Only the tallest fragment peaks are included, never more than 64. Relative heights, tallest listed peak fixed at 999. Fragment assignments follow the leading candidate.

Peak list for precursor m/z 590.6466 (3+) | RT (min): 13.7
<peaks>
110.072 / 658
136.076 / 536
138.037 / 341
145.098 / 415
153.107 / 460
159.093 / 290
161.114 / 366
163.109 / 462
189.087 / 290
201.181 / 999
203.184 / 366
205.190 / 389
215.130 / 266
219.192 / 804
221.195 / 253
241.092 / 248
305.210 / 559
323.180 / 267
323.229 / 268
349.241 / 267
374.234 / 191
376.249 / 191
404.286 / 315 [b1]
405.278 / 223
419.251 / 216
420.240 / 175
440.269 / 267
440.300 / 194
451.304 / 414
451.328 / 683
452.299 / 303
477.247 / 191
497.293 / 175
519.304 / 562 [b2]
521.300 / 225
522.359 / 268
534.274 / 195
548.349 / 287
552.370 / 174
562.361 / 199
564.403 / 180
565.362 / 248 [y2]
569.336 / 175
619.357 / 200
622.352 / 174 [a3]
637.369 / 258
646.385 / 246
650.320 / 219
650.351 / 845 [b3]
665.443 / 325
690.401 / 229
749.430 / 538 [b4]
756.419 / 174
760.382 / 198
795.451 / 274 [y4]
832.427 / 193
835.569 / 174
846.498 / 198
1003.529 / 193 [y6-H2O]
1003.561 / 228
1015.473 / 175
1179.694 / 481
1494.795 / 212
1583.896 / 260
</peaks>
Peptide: (itraq8)-VDMVPETENK(itraq8)
Reliability: confident, 99%
Molecular formula: C62[13C]14H128N18[15N]2O25S
Share of listed intensity explained: 15%
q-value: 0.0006
Protein: Rhodanese domain-containing protein (Ahy_A08g041076, A0A445C1K3)
Location: 392-401
Organism: Arachis hypogaea

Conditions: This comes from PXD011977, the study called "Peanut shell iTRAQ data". Species sampled: Arachis hypogaea. Recorded for this sample: run type: fraction series; material: shell; extract: high-pH reversed-phase peptide fraction; itraq channels: mixed treatment conditions. Proteins were subjected to digestion with trypsin. Instrument used: TripleTOF 5600.